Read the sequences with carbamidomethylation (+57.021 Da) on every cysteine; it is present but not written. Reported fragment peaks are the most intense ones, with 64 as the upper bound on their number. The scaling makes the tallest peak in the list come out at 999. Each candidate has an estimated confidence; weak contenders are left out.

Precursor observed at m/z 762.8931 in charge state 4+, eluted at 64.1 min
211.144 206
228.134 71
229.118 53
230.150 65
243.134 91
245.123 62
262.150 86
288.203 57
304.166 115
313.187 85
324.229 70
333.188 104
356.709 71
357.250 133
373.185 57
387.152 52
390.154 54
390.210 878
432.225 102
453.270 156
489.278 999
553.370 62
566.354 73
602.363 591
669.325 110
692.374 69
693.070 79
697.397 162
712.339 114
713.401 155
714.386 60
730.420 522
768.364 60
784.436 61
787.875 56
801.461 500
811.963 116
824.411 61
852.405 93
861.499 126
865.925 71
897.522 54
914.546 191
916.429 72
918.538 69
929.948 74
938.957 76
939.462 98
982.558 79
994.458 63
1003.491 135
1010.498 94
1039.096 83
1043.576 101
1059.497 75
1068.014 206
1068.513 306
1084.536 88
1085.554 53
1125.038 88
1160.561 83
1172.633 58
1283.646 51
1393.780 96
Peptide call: FGVQSEEGIHVVHDLTQEELAQLVGASR (0.90)
Modified residues: none | Monoisotopic mass: 3047.5312 Da | Share of listed intensity explained: 70% | Cleavages seen: 13 of 27 | Taxon: Streptomyces peucetius | Order not fixed by the main ion series: F1-V3, S5-L15, T16-Q17, S27-R28
Assigned peaks:
- 228.134: int VQ
- 229.118: int DL
- 243.134: int EL
- 245.123: y2-NH3
- 262.150: y2
- 304.166: b3
- 313.187: int LAQ
- 333.188: y3
- 356.709: y7-H2O++
- 373.185: y4-NH3
- 387.152: int QEE
- 390.210: y4
- 432.225: b4
- 489.278: y5
- 602.363: y6
- 669.325: b18+++
- 712.339: b19+++
- 713.401: y7-NH3
- 730.420: y7
- 784.436: y8-NH3
- 801.461: y8
- 824.411: b15++
- 865.925: b16-H2O++
- 897.522: y9-NH3
- 914.546: y9
- 938.957: b17++
- 939.462: b17++ iso1
- 1003.491: b18++
- 1043.576: y10
- 1059.497: b19-NH3++
- 1068.014: b19++
- 1068.513: b19++ iso1
- 1172.633: y11

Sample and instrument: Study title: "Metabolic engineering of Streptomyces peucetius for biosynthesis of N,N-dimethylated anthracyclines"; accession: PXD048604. Sampled organism(s): Streptomyces peucetius subsp. caesius. The proteins underwent trypsin digestion. The instrument was Q Exactive HF, and the fragmentation method was HCD.